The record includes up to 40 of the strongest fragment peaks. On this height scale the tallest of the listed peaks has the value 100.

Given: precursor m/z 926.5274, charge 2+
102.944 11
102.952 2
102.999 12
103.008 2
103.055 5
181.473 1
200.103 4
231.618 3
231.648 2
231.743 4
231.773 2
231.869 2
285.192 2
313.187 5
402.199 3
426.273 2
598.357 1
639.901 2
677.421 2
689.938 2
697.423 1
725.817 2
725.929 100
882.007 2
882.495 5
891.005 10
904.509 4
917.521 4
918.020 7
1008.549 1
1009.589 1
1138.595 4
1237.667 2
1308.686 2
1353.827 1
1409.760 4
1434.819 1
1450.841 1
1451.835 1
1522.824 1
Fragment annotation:
y4 402.20
b3 +GAA 200.10
b4 +L 313.19
b5 +I 426.27
b7 +TA 598.36
b8 +V 697.42
b13^2+ 639.90
b15 +GD 1450.84
b15^2+ 725.93
b18^2+ +PTN 882.01
y11-17 1138.60
y12-17 1237.67
y13-17 1308.69
y14-17 1409.76
y15-17 1522.82
a4 285.19
prec-18^2+ 917.52
prec-17^2+ 918.02
b15 iso1 1451.84
Sequence: GAALITAVGVRLRGDPTNA
P(correct): 90%
Modifications: none | Calculated mass: 1851.0326 Da | Mass error: +4.1 ppm | Share of listed intensity explained: 66% | Backbone bonds with an ion: 8 of 18 | Protein: Hexokinase-1 (Hk1, P17710) | Taxon: Mus musculus

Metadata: The sample was sourced from Mus musculus. Protein cleavage by trypsin. The spectra come from Q Exactive HF, and fragmentation was by HCD.